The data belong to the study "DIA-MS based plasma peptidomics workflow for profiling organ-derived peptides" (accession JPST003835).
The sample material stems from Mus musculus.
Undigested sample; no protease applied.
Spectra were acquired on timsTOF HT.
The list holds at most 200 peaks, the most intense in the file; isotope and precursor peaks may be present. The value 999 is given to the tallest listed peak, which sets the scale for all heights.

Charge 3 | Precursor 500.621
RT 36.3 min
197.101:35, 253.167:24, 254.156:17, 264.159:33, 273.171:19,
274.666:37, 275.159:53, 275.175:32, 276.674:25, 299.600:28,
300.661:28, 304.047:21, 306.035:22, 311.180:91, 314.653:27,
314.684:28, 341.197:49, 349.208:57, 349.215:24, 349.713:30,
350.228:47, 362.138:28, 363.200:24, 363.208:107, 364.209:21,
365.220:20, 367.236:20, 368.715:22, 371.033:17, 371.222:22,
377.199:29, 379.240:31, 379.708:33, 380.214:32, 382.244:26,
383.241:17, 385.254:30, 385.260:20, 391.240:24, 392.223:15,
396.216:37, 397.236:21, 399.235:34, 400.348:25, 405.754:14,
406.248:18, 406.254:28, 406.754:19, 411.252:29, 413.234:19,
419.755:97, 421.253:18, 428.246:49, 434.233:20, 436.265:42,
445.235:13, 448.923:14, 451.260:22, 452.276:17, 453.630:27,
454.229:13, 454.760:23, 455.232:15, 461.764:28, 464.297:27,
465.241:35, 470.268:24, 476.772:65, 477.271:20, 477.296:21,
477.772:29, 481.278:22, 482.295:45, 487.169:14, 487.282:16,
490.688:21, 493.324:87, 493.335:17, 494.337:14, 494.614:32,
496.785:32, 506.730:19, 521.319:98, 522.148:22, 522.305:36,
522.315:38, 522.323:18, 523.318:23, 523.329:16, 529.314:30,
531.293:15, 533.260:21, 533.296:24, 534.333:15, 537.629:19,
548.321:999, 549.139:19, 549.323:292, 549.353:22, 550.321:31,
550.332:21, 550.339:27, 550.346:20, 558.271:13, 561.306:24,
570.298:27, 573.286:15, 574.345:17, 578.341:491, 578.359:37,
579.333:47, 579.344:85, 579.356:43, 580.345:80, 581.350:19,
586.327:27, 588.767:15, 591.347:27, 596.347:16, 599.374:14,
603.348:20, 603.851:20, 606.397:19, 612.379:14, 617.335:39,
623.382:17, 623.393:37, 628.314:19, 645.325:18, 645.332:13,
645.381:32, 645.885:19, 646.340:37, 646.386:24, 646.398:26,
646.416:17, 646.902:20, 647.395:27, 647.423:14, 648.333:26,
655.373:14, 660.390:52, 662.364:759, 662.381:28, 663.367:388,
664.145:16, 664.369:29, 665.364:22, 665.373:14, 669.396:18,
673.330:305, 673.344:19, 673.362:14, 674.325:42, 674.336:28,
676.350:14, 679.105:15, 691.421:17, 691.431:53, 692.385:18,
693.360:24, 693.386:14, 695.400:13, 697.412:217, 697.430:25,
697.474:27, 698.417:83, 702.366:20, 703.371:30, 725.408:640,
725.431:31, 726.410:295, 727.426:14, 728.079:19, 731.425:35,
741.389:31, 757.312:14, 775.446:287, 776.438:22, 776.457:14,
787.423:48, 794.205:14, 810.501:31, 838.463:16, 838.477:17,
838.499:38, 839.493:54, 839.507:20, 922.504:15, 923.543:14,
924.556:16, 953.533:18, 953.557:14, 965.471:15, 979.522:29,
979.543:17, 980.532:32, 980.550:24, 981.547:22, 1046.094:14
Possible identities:
- GRPPLGFLNPRLY (confidence 0.99)
Modifications: none
Molecular formula: C71H110N20O16
Intensity explained: 58%
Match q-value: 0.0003
Measured neutral mass: 1498.841 Da
Order not fixed by the main ion series: G1-P3, P4-L5, L12-Y13
Labelled peaks: 197.101 [b2-NH3] | 274.666 [y4++] | 311.180 [b3] | 363.208 [b7++] | 365.220 [internal-PPLG] | 379.708 [y6-NH3++] | 419.755 [b8++] | 434.233 [y3-NH3] | 451.260 [y3] | 461.764 [y7++] | 464.297 [internal-RPPL] | 476.772 [b9++] | 477.271 [b9++ M+1] | 493.324 [a5] | 494.614 [precursor-H2O+++] | 521.319 [b5] | 531.293 [y4-NH3] | 548.321 [y4] | 549.323 [y4 M+1] | 550.321 [y4 M+2] | 550.346 [a6] | 561.306 [b6-NH3] | 578.341 [b6] | 579.344 [b6 M+1] | 603.348 [b11++] | 603.851 [b11++ M+1] | 645.332 [y5-NH3] | 662.364 [y5] | 663.367 [y5 M+1] | 664.369 [y5 M+2] | 665.373 [y5 M+3] | 697.412 [a7] | 698.417 [a7 M+1] | 725.408 [b7] | 726.410 [b7 M+1] | 775.446 [y6] | 810.501 [a8] | 838.499 [b8] | 839.507 [b8 M+1] | 922.504 [y7] | 979.522 [y8] | 980.532 [y8 M+1]